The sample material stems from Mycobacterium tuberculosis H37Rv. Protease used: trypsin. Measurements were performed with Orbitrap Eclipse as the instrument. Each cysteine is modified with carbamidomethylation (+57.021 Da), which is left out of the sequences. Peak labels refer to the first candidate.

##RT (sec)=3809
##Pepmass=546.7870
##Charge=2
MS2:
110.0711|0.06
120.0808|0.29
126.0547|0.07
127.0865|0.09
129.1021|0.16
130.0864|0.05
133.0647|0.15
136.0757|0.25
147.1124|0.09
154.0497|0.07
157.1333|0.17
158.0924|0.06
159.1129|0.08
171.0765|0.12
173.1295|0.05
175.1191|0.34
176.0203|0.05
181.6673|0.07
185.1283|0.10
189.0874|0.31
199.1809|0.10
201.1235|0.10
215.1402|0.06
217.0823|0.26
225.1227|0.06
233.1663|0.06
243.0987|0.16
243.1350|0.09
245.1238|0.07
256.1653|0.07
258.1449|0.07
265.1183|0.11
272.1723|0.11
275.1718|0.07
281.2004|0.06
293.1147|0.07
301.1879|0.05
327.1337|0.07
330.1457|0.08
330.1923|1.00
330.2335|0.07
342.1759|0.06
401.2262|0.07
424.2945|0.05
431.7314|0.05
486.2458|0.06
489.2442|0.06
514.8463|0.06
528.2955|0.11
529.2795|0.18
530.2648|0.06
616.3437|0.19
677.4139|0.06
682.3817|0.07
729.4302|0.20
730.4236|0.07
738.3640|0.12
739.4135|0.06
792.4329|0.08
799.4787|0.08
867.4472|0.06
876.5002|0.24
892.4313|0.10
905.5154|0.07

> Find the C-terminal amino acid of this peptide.
K, lysine.

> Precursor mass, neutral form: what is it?
1091.559 Da, the result of (m/z minus 1.00728) times 2.

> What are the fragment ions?
147.1124 is y(1), 275.1718 is y(2), 616.3437 is y(5), 729.4302 is y(6), 876.5002 is y(7), 217.0823 is b(2), 129.1021 is y(1)-H2O, 130.0864 is y(1)-NH3, 258.1449 is y(2)-NH3, 243.1350 is y(4)-NH3^2+, 189.0874 is a(2), 342.1759 is int. LNN, 489.2442 is int. FLNN, 120.0808 is immonium F

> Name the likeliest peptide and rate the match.
SEFLNNLQK
Certainty: 99%

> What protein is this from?
Small ribosomal subunit protein bS1 (rpsA, P9WH43), residues 200 to 208; the same sequence is also encoded elsewhere (other genes: 1).

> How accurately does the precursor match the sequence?
The error is -1.5 ppm, given a calculated m/z of 546.7878.

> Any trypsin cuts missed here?
Missed sites: 0.

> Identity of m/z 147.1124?
m/z 147.1124 is labelled y(1), which refers to the last residue (K), charge 1+.